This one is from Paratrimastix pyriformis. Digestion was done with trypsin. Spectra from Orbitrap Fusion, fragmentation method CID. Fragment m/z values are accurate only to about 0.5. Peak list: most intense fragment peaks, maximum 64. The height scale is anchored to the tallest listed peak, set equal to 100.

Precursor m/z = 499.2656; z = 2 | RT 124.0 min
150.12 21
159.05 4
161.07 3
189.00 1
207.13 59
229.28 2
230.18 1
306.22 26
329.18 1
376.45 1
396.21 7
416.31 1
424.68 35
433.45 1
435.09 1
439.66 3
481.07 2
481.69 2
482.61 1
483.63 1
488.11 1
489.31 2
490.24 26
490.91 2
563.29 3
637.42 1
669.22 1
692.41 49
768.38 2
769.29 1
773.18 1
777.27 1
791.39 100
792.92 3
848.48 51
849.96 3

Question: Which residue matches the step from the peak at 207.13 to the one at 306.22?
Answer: Gap: 99.09 | Match: valine (V) | Residue mass: 99.07

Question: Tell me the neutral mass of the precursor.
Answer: First m/z − 1.00728, then × 2: 996.517 Da.

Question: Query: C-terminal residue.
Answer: M = methionine.

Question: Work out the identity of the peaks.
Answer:
150.12 y1 +M
207.13 y2 +G
306.22 y3 +V
563.29 b3 +[TMT6plex]-VSF
692.41 b4 +E
791.39 b5 +V
848.48 b6 +G
490.24 precursor-18^2+

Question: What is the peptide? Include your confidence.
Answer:
1. [TMT6plex]-VSFEVGM | firm